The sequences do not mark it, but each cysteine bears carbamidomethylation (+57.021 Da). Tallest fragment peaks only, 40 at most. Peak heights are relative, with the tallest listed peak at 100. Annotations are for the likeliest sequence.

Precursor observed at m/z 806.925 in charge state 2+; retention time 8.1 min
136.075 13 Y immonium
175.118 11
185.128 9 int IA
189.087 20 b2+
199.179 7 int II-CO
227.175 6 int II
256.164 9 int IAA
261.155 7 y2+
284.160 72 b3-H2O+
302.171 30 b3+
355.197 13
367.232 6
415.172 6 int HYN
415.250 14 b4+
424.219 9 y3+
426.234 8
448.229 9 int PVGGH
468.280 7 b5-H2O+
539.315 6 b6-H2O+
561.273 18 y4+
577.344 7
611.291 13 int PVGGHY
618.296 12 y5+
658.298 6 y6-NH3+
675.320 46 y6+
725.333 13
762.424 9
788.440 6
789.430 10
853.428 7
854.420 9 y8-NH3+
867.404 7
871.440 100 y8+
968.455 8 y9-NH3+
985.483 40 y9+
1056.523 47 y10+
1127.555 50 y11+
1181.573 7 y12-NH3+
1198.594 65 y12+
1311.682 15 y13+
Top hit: TSIIAAANPVGGHYNK
Posterior probability: 0.99
Could also be: none
Formula: C71H113N21O22; Calculated monoisotopic mass: 1611.8369 Da; Explained intensity: 87%; Bond coverage: 12 of 15; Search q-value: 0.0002; Measured neutral mass: 1611.835 Da

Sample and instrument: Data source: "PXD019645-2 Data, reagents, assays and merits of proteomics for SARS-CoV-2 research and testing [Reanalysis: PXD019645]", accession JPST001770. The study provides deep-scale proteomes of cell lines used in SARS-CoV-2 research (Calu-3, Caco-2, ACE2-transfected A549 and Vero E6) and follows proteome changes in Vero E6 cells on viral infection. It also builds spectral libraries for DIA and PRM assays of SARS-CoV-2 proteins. The peptides result from digestion with trypsin. Measured on Orbitrap Fusion Lumos.